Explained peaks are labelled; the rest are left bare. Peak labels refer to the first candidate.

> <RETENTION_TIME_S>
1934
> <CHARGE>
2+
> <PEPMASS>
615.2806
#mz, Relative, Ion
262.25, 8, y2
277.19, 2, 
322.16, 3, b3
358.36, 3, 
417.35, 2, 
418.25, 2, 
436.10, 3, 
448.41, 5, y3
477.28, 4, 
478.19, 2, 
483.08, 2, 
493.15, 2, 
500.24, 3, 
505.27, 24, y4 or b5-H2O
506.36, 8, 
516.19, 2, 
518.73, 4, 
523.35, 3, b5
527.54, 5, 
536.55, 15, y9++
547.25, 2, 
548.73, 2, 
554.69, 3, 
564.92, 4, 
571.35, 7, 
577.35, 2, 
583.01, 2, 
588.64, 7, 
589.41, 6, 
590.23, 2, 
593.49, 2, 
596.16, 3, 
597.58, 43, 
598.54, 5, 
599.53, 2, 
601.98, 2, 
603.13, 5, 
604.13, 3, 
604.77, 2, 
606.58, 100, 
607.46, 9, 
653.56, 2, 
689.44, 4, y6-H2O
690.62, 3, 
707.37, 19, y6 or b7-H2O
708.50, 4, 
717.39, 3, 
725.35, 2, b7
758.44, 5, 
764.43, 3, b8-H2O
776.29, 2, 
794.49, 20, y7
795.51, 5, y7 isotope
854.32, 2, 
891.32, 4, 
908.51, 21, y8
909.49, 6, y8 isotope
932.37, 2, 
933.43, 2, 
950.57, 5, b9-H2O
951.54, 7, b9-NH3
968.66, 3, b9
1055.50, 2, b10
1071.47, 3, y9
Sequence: TGYNSTTGWSR
Estimated confidence: 0.99
Runners-up: none
Mods: none
Formula: C52H76N16O19
Error: -0.5 ppm
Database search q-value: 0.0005
Source protein: SH3 domain-containing protein (SAMN02745229_02821, A0A1M5ZXX2)
Position in protein: 450-460
Protein's organism: Butyrivibrio fibrisolvens
Observed mass: 1228.547 Da
Residues the ladder does not order: T1-G2

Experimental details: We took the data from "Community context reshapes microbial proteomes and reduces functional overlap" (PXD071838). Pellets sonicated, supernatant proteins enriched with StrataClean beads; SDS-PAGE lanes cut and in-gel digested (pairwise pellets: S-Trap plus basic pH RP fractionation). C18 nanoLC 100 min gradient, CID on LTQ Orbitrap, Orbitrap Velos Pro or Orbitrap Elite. The protein sample was treated with trypsin for digestion. Precursor fragmentation: CID. Fragment masses are of low resolution, good to about 0.5 m/z.